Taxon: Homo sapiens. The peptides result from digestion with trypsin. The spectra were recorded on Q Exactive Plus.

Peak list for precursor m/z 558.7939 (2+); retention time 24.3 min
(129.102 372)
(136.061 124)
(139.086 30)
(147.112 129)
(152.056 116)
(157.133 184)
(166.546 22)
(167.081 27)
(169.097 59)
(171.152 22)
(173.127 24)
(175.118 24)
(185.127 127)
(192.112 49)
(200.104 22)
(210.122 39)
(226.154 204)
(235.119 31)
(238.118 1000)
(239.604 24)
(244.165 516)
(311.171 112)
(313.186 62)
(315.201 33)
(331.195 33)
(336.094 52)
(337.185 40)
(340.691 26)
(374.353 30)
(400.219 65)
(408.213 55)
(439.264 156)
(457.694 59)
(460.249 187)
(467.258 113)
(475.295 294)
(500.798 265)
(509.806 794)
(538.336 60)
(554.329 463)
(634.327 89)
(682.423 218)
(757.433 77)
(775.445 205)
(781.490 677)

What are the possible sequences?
{"S[+79.9663]PAVKPAAAPK": "99%"}

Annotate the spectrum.
129.102 → y1-H2O
147.112 → y1
167.081 → b2-H3PO4
169.097 → internal PA
226.154 → y2-H2O
238.118 → b3-H3PO4
244.165 → y2
311.171 → internal PAAA
315.201 → y3
336.094 → b3
337.185 → b4-H3PO4
475.295 → y10 2+
509.806 → parent-H3PO4 2+
554.329 → y6
682.423 → y7
775.445 → b9-H3PO4
781.490 → y8